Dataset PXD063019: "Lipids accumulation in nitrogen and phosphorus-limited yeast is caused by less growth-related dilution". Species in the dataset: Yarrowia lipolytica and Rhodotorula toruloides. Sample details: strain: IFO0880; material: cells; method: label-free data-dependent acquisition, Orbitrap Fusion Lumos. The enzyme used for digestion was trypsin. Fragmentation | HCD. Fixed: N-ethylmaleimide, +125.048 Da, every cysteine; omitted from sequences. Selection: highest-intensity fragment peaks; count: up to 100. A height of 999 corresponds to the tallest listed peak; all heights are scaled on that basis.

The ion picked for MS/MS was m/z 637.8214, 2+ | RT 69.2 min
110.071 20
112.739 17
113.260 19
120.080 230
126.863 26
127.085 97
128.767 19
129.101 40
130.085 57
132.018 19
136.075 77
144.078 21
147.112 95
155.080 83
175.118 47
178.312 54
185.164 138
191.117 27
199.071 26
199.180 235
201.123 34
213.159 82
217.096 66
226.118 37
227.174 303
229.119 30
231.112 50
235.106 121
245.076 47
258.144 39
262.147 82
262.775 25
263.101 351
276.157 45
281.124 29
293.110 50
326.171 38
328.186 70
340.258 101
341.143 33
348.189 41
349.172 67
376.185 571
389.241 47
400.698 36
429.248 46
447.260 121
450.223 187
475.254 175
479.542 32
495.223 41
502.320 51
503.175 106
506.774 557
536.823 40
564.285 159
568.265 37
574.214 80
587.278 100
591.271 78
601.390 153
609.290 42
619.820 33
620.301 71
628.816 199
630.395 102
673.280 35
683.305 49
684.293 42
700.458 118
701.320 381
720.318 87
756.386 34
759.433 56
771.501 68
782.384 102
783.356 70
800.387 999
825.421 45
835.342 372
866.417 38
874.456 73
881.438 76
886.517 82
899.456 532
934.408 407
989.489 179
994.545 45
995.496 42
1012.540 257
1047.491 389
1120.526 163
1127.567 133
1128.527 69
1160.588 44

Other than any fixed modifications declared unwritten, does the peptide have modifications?
Negative.

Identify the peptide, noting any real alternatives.
FDLVVNHTSDK
ID confidence: 0.99

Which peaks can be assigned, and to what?
- immonium H, 110.07
- immonium F, 120.08
- y1-H2O, 129.10
- y1-NH3, 130.09
- y1, 147.11
- int(LV-CO), 185.16
- int(DL-CO), 201.12
- int(LV), 213.16
- int(DL), 229.12
- a2, 235.11
- b2, 263.10
- int(DLV), 328.19
- a3, 348.19
- y3, 349.17
- b3, 376.19
- y7^2, 400.70
- a4, 447.26
- y4, 450.22
- b4, 475.25
- y9^2, 506.77
- y10^2, 564.29
- y5, 587.28
- p-H2O^2, 628.82
- y6-H2O, 683.31
- y6-NH3, 684.29
- y6, 701.32
- y7-H2O, 782.38
- y7-NH3, 783.36
- y7, 800.39
- b7, 825.42
- y8-H2O, 881.44
- y8, 899.46
- b9-H2O, 995.50
- y9, 1012.54
- y10, 1127.57
- b10, 1128.53

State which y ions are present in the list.
y1, y3, y4, y5, y6, y7, y8, y9 and y10.

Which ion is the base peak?
m/z 800.387 represents y7, namely the last 7 residues (VNHTSDK), charge 1+.